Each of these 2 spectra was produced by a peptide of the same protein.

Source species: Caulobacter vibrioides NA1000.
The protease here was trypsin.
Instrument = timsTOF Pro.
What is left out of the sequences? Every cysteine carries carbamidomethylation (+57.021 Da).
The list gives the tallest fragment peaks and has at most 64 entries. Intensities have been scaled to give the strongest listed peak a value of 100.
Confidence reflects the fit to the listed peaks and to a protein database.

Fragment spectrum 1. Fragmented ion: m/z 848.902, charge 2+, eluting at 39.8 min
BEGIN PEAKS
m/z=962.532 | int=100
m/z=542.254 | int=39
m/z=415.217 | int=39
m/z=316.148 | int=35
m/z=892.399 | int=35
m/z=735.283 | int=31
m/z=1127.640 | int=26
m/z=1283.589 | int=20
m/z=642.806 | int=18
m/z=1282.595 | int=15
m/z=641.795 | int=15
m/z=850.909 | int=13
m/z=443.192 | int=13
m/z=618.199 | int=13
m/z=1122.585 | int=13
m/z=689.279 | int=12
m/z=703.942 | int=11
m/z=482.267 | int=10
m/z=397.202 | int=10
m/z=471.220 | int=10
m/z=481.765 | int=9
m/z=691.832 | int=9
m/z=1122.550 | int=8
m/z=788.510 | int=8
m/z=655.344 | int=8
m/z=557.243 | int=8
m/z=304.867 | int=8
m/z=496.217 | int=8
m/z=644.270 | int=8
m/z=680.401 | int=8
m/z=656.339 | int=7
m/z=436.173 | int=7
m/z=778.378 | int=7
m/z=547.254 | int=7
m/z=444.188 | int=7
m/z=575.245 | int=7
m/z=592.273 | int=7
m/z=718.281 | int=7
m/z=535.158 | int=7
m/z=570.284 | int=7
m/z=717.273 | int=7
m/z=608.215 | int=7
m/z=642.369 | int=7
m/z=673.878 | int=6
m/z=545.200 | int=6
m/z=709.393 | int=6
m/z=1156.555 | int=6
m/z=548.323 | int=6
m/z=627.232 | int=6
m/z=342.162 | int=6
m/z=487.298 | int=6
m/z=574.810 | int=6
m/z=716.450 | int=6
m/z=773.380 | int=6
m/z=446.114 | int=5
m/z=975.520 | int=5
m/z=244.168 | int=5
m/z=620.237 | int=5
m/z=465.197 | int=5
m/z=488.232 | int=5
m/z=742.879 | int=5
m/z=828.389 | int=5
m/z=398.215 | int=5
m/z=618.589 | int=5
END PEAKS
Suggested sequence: DSIVCCPPLIVSHAE - secure
What each peak is: b3 = 316.148, b4-H2O = 397.202, b4 = 415.217, y4 = 443.192, y9 2+ = 481.765, y9 2+ isotope = 482.267, y5 = 542.254, a5 = 547.254, b5-H2O = 557.243, b5 = 575.245, y11 2+ = 641.795, y6 = 655.344, b6-H2O = 717.273, b6 = 735.283, y9 = 962.532, y10 = 1122.550, y11 = 1282.595, y11 isotope = 1283.589

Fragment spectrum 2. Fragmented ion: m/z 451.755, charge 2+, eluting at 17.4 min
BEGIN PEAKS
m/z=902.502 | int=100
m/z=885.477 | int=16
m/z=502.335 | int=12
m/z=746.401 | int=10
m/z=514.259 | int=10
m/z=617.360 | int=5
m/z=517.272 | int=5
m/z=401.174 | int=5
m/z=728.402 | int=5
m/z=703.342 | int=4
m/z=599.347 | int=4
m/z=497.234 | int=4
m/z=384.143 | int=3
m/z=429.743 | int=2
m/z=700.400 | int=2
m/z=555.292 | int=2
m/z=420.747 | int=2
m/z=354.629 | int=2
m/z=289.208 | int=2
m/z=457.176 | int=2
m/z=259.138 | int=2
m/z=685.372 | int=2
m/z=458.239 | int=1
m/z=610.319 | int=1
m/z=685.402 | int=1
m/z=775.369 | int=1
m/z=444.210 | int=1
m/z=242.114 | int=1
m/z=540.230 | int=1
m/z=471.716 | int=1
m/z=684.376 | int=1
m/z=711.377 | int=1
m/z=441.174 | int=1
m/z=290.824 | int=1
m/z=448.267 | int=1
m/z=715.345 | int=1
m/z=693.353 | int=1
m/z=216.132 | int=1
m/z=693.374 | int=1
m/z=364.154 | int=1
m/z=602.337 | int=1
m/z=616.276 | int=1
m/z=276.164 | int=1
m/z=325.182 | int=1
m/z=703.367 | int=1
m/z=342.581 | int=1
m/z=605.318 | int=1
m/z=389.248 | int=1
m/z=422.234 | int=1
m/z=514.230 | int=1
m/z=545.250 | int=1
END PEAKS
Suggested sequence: REDLITR - secure
What each peak is: y2-NH3 = 259.138, y2 = 276.164, b3-NH3 = 384.143, y3 = 389.248, b3 = 401.174, b4-NH3 = 497.234, y4 = 502.335, b4 = 514.259, y5-H2O = 599.347, b5-NH3 = 610.319, y5 = 617.360, a6 = 700.400, b6-NH3 = 711.377, b6 = 728.402, y6 = 746.401, prec = 902.502

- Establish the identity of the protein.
  Acetyl ornithine aminotransferase (CCNA_03233, A0A0H3CBV1).

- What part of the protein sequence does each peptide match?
  REDLITR (346-352), DSIVCCPPLIVSHAE (425-439).

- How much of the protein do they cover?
  That is 22 of 467 residues, so 5%.